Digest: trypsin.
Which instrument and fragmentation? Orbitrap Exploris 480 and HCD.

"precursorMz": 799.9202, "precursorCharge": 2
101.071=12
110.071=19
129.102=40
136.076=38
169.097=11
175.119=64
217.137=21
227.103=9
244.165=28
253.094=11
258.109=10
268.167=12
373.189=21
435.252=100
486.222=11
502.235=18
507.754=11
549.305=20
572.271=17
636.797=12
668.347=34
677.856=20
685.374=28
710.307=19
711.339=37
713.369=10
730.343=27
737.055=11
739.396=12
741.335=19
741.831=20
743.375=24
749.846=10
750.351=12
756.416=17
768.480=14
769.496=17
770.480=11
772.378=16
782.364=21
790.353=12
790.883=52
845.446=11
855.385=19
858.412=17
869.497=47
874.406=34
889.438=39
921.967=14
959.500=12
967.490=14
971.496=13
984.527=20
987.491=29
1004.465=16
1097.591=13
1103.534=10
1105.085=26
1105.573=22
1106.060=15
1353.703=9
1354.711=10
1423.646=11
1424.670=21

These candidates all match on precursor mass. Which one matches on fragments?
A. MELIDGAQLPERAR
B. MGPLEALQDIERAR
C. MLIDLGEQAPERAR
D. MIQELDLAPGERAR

Result: D, MIQELDLAPGERAR.

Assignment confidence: 0.99
What each peak is:
175.12: y1+
685.37: y6+
756.42: y7+
869.50: y8+
435.25: y8++
984.53: y9+
1097.59: y10+
549.31: y10++
1354.71: y12+
677.86: y12++
373.19: b3+
502.24: b4+
730.34: b6+
1353.70: b12+
668.35: y6-NH3+
739.40: y7-NH3+
967.49: y9-NH3+
217.14: a2+
486.22: QELD internal
101.07: immonium Q